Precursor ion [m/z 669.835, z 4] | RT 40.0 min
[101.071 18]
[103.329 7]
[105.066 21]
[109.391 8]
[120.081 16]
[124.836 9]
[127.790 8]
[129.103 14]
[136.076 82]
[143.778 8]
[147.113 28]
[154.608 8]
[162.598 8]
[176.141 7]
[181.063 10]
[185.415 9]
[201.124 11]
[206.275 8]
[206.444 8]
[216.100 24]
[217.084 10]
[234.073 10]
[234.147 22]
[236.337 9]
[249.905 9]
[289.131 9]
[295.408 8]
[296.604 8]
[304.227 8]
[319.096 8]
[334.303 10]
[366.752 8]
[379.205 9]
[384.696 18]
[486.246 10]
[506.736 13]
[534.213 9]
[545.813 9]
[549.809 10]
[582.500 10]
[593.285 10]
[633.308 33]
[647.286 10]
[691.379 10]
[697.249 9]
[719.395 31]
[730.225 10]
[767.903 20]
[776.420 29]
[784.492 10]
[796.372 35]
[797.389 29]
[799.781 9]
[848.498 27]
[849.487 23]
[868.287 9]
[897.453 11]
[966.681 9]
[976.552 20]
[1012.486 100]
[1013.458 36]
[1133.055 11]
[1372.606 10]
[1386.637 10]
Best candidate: SQNRFYTDLNGYQIQPRM(ox)TLSK (fairly high, 90%)
Modified residues: oxidation on M18
Molecular formula: C116H182N34O37S
From protein: Alpha-mannosidase 2 (MAN2A1, Q16706)
Protein positions: 888-909
Taxon: Homo sapiens
Neutral mass: 2675.311 Da
Assignments: 101.071 immonium Q; 120.081 immonium F; 129.103 y1-18; 136.076 immonium Y; 147.113 y1; 216.100 b2; 234.147 y2; 486.246 b4; 506.736 b8(2+); 633.308 b5; 719.395 y12(2+); 767.903 y13-17(2+); 776.420 y13(2+); 796.372 b6

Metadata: The material is from Homo sapiens. Protease for the digest: trypsin. Fragmentation used: HCD.